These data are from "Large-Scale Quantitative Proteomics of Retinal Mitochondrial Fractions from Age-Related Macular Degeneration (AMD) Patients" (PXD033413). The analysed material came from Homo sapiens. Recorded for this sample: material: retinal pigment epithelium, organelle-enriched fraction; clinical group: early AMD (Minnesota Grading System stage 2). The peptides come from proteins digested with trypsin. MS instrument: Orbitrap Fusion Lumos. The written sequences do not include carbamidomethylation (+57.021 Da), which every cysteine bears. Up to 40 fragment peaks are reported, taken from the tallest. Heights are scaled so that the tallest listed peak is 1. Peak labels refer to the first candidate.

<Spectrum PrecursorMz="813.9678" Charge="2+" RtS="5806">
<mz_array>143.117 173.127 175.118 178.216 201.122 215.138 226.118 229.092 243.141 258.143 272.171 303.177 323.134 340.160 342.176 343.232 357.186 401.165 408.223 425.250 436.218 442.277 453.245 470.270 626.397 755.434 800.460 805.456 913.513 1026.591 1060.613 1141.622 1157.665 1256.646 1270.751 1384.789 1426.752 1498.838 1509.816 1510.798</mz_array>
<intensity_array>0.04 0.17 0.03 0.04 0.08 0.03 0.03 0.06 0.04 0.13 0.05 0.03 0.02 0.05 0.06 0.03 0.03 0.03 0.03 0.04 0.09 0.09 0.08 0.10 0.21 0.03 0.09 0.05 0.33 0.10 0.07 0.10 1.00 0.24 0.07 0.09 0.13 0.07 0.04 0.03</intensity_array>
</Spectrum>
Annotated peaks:
175.12: y1
272.17: y2
800.46: y7
1060.61: y9
1157.67: y10
1270.75: y11
1384.79: y12
1498.84: y13
243.14: b2
357.19: b3
470.27: b4
1141.62: b10
226.12: b2-NH3
340.16: b3-NH3
453.25: b4-NH3
442.28: a4
805.46: precursor-NH3++
215.14: int LT
229.09: int NN
342.18: int NNL
What it could be:
- KNNLPFLTNVTLPR - 99%
Formula: C74H123N21O20
Monoisotopic mass: 1625.9253 Da
Precursor error: -2.6 ppm
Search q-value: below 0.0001
From protein: Acyl-CoA:lysophosphatidylglycerol acyltransferase 1 (LPGAT1, Q92604)
Protein positions: 201-214
Order not fixed by the main ion series: F6-L7, T8-V10, T11-L12
Apparently also in the isolation window: TVGIDDLTGEPLIQR/2 at m/z 813.94, with b2 201.12, b3 258.14, y2 303.18, y5 626.40, y6 755.43, y9 1026.59, y11 1256.65, y13 1426.75